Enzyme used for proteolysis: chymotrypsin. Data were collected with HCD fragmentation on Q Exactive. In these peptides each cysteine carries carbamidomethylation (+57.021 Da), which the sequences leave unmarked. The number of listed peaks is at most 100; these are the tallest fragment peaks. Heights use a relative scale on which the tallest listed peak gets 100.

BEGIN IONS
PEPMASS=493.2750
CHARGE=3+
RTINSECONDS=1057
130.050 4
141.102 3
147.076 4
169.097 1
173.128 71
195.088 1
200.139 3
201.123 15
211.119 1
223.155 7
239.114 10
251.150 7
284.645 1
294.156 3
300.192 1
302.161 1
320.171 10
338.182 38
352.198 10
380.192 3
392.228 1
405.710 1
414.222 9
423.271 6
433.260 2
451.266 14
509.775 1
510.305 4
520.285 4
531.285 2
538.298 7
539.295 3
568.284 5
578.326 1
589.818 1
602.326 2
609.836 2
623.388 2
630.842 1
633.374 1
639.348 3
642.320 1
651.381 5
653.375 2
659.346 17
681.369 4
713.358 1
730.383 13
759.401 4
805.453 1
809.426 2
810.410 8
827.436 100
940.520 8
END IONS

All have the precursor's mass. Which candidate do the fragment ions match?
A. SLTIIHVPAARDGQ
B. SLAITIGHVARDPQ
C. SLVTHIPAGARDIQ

Selected: C, SLVTHIPAGARDIQ.

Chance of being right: 0.99
Annotation:
147.08,y1+
531.29,y4+
602.33,y5+
659.35,y6+
730.38,y7+
827.44,y8+
414.22,y8++
940.52,y9+
539.30,y10++
589.82,y11++
639.35,y12++
201.12,b2+
300.19,b3+
538.30,b5+
651.38,b6+
609.84,b12++
130.05,y1-NH3+
642.32,y6-NH3+
713.36,y7-NH3+
809.43,y8-H2O+
810.41,y8-NH3+
405.71,y8-NH3++
630.84,y12-NH3++
520.29,b5-H2O+
633.37,b6-H2O+
173.13,a2+
510.31,a5+
623.39,a6+
141.10,internal-PA-CO
169.10,internal-PA
211.12,internal-TH-CO
223.16,internal-HI-CO
239.11,internal-TH
251.15,internal-HI
320.17,internal-VTH-H2O
338.18,internal-VTH
352.20,internal-THI
451.27,internal-LVTH
568.28,internal-PAGARD